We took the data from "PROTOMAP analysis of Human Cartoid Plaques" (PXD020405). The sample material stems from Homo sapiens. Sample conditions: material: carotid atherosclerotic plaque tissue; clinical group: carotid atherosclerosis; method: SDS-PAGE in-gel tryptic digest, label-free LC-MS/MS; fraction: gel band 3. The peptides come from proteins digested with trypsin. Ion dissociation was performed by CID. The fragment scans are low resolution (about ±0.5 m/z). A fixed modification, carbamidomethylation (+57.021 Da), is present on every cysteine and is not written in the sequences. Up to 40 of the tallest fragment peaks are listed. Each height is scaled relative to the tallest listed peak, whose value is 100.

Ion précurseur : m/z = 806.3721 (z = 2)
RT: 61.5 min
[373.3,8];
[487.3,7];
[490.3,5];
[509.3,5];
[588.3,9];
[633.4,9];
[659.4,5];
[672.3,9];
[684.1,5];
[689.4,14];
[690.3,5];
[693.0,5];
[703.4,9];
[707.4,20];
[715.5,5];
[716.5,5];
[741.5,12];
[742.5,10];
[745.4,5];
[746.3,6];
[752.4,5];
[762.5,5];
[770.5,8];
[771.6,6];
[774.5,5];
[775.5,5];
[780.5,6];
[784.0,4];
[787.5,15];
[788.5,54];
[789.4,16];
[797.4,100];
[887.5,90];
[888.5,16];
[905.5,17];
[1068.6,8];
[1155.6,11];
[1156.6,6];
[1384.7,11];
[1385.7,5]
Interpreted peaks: y3 +PTR = 373.3, y4 +N = 487.3, y5 +T = 588.3, y6 +D = 703.4, y7 +W[Oxidation] = 905.5, y8 +Y = 1068.6, y9 +S = 1155.6, y11 +TQ = 1384.7, y11 2+ = 693.0, b6 = 707.4, y7-H2O = 887.5, y10-H2O 2+ = 633.4, b6-H2O = 689.4, parent-H2O 2+ = 797.4, y9 isotope = 1156.6, y11 isotope = 1385.7
Possible peptides: {"QVTQSYW[Oxidation]DTNPTR": "probable, 90%"}
PTMs: oxidation on W7
Formula: C69H102N20O25
Calculated mass: 1610.7325 Da
Error: -1.8 ppm
Explained intensity: 59%
Cleavages seen: 8 of 12
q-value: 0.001
Organism: Homo sapiens
Measured neutral mass: 1610.730 Da
Order not fixed by the main ion series: Q1-V2, T3-Q4, P11-R13